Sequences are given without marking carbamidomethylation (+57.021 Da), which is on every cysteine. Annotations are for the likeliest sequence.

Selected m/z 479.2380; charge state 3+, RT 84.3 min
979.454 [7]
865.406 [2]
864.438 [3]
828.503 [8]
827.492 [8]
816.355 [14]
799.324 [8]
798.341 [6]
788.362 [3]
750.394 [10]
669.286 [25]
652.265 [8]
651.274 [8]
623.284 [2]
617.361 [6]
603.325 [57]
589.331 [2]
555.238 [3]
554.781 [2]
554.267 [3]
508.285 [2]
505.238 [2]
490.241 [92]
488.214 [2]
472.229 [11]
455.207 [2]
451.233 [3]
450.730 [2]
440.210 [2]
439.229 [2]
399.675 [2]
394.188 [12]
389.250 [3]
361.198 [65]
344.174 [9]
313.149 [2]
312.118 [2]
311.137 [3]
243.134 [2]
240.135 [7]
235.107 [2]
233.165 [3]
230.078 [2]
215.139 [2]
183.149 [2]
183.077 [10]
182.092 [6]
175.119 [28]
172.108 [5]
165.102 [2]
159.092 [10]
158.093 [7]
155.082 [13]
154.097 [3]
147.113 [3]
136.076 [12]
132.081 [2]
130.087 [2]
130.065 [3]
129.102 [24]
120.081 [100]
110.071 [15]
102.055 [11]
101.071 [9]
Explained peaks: 175.119 = y1+ | 361.198 = y2+ | 490.241 = y3+ | 603.325 = y4+ | 750.394 = y5+ | 864.438 = y6+ | 158.093 = y1-NH3+ | 344.174 = y2-NH3+ | 472.229 = y3-H2O+ | 182.092 = b2-H2O+ | 183.077 = b2-NH3+ | 311.137 = b3-H2O+ | 312.118 = b3-NH3+ | 439.229 = b4-H2O+ | 440.210 = b4-NH3+ | 555.238 = b5-NH3+ | 669.286 = b6-NH3+ | 816.355 = b7-NH3+ | 101.071 = a1+ | 172.108 = a2+ | 215.139 = int. LE-CO | 230.078 = int. DN | 243.134 = int. LE | 505.238 = int. KDNF | 102.055 = Imm-E | 120.081 = Imm-F | 159.092 = Imm-W
Sequence: QAEKDNFLEWR, 99%
Modifications: none; Calculated mass: 1434.6892 Da; Precursor mass error: +2.1 ppm; Source protein: Large subunit GTPase 1 homolog (LSG1, Q9H089); Position in protein: 130-140; Taxon: Homo sapiens; Observed mass: 1434.692 Da

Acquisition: Taxon: Homo sapiens. The sample: strain: MCF7; material: cell line. For digestion, trypsin was used. Which fragmentation method? HCD.